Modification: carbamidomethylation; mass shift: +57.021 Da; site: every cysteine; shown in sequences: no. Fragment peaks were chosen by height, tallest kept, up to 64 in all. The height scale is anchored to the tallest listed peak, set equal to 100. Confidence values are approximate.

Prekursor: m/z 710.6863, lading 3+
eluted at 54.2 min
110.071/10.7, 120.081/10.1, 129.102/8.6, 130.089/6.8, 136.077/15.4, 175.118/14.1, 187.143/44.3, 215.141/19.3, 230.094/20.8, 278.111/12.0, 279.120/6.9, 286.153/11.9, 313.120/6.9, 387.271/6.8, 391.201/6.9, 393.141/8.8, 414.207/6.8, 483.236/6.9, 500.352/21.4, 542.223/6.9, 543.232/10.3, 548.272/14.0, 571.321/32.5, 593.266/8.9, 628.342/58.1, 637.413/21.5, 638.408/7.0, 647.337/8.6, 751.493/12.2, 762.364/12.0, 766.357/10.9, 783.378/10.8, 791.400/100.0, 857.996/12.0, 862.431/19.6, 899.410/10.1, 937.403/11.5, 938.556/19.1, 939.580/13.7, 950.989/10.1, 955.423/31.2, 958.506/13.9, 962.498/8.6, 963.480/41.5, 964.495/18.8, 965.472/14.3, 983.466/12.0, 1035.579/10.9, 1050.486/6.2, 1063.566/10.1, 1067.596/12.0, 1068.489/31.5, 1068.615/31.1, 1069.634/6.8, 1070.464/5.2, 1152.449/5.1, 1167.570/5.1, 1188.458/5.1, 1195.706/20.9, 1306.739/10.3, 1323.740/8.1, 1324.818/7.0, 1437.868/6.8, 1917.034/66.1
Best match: VGEPGQSGDAGLVTAYGPGLER
Confidence in the match: 90%
Also possible: none close
Calculated monoisotopic mass: 2129.0389 Da; Cleavages seen: 8 of 21; Precursor neutral mass: 2129.037 Da; Order taken from the database: V1-G11, P18-E21
Interpreted peaks: 129.102 a2, 136.077 imm(Y), 175.118 y1, 286.153 y2-H2O, 571.321 y5, 628.342 y6, 791.400 y7, 862.431 y8, 937.403 b11-H2O, 955.423 b11, 963.480 y9, 1050.486 b12-H2O, 1068.489 b12, 1167.570 b13

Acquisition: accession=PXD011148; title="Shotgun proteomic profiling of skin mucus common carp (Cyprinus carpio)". Sampled organism(s): Cyprinus carpio. Sample details: material: skin mucus; treatment: Ichthyophthirius multifiliis exposure by cohabitation; time: 9 days post-exposure; group: exposed 9 days. Digestion protease: trypsin. Tandem mass spectra were obtained on TripleTOF 5600.